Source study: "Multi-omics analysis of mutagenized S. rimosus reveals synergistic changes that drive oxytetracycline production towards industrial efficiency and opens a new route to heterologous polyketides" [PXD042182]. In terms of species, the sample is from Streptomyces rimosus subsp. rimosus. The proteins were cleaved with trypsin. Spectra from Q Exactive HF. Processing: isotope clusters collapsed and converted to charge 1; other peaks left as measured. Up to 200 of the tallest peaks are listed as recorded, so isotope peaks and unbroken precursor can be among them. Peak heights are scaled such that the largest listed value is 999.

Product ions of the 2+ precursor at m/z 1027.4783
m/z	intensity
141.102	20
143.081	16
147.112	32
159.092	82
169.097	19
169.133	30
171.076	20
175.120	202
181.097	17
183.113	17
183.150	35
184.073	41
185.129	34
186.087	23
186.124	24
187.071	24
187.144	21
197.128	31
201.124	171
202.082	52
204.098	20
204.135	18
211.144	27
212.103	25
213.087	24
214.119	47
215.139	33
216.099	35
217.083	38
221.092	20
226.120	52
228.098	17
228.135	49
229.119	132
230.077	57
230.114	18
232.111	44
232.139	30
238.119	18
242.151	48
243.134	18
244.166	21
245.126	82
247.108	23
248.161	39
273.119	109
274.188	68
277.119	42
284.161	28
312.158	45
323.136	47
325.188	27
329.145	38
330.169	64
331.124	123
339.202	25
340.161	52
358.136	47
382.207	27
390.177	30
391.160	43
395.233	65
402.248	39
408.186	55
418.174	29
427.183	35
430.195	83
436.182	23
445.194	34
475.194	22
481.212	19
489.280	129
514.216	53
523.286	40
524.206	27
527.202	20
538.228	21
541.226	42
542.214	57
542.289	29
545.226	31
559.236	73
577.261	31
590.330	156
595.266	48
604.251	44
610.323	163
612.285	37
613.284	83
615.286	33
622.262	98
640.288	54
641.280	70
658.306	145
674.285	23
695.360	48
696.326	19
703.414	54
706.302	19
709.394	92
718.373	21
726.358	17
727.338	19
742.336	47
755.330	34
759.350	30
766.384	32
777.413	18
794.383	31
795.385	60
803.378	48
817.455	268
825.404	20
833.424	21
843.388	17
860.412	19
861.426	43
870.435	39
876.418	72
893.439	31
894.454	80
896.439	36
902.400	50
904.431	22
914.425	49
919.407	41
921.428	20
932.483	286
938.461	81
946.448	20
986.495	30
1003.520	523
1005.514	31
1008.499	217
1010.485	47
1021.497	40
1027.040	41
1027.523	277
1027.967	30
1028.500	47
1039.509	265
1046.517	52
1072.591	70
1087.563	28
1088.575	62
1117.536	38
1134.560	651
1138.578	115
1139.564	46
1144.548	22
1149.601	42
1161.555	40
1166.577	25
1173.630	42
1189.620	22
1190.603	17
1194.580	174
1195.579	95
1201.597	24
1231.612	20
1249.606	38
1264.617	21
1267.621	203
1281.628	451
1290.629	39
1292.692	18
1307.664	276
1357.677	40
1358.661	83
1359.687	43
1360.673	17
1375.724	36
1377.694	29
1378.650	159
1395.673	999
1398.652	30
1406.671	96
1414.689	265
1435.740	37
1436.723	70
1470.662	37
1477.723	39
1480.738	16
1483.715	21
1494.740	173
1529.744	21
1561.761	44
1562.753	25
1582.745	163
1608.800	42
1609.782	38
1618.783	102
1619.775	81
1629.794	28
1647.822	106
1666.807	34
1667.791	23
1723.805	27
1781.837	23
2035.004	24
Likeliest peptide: GSGAYGFFEVTNDVSQFTK - 99%
Modified residues: none
Calculated mass: 2052.9429 Da
Share of listed intensity explained: 17%
Bond coverage: 15 of 18
Protein's organism: Streptomyces rimosus
Peaks accounted for: 147.112 y1, 248.161 y2, 395.233 y3, 523.286 y4, 610.323 y5, 709.394 y6, 938.461 y8, 1039.509 y9, 1138.578 y10, 1267.621 y11, 1414.689 y12, 1561.761 y13, 1618.783 y14, 1781.837 y15, 202.082 b3, 273.119 b4, 436.182 b5, 921.428 y8-17, 1021.497 y9-18, 1249.606 y11-18, 946.448 y17-18^2+, 184.073 b3-18, 418.174 b5-18, 475.194 b6-18, 622.262 b7-18, 245.126 a4, 408.186 a5, 1562.753 y13 isotope, 1619.775 y14 isotope
Likely also present: DLTDNVNFMADNLTSQVR/2 at m/z 1026.99, with 175.120 y1, 229.119 b2, 274.188 y2, 330.169 b3, 402.248 y3, 445.194 b4, 489.280 y4, 559.236 b5, 590.330 y5, 658.306 b6, 703.414 y6, 817.455 y7, 932.483 y8, 1003.520 y9, 1134.560 y10, 1281.628 y11, 1395.673 y12, 1494.740 y13, 1723.805 y15